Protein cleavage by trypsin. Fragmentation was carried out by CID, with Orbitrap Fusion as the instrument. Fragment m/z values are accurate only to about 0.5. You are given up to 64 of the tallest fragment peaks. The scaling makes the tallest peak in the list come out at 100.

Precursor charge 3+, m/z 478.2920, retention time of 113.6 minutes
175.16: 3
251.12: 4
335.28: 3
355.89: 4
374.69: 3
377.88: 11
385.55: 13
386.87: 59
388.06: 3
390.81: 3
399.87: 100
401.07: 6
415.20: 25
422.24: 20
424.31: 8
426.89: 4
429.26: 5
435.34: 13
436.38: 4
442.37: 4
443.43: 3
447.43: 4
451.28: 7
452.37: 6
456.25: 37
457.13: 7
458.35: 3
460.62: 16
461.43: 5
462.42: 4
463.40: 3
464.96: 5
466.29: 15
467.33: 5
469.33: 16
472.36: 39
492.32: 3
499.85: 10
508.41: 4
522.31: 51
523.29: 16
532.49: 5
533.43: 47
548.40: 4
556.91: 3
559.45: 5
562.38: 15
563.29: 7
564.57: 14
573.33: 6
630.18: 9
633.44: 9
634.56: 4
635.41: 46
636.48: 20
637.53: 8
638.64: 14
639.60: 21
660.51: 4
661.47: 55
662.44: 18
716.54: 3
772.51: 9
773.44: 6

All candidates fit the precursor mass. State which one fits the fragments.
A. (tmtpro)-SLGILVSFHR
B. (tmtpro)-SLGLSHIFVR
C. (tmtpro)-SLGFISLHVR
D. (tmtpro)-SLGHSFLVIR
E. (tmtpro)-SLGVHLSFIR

E, which is (tmtpro)-SLGVHLSFIR.

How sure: very high
Fragment assignments:
mz,ion
399.87,b5²⁺
386.87,y6²⁺
661.47,b4
522.31,y4
635.41,y5
472.36,precursor-H2O³⁺
456.25,b6²⁺
636.48,y5 M+1
662.44,b4 M+1
523.29,y4 M+1
562.38,b3
564.57,b8-H2O²⁺
435.34,y3
377.88,y6-H2O²⁺
499.85,b7²⁺
633.44,a4
630.18,b9²⁺
772.51,y6
563.29,b3 M+1
573.33,b8²⁺
464.96,y8²⁺
175.16,y1